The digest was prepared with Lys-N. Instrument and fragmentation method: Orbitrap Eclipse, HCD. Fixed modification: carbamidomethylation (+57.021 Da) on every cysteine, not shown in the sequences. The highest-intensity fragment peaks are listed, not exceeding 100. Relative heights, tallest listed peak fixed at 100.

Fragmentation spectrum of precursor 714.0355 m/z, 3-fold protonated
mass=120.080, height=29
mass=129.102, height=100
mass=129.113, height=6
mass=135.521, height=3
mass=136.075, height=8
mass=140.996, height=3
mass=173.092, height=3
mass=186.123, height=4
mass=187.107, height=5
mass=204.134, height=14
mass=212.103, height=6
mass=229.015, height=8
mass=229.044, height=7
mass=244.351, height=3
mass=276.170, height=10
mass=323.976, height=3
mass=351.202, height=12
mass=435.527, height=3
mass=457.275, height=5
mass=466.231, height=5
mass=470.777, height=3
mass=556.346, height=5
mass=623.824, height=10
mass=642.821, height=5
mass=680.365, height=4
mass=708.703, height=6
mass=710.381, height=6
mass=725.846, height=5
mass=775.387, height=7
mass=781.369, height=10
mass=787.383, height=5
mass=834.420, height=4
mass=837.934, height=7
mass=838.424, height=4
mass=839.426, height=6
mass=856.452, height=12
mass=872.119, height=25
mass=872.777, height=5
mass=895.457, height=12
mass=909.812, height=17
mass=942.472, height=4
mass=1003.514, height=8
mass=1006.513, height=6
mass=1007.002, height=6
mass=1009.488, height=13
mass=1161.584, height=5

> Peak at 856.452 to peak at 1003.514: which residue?
The spacing comes out at 147.062. That corresponds to phenylalanine (F), residue mass 147.068.

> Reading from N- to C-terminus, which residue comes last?
G, that is, glycine.

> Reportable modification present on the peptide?
The answer is no.

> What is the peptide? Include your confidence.
KGTAVVNGEFKDLSLDDFKG
P(correct): 0.99

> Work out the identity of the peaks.
imm. F = 120.08 | TA internal = 173.09 | b2 = 186.12 | y2-NH3 = 187.11 | y2 = 204.13 | FK internal = 276.17 | y3 = 351.20 | b5 = 457.28 | y4 = 466.23 | b6 = 556.35 | b12^2+ = 623.82 | y11^2+ = 642.82 | b13^2+ = 680.37 | b8-NH3 = 710.38 | y7 = 781.37 | b16^2+ = 837.93 | b9-NH3 = 839.43 | b9 = 856.45 | b17^2+ = 895.46 | b10 = 1003.51 | y19^2+ = 1006.51 | y9 = 1009.49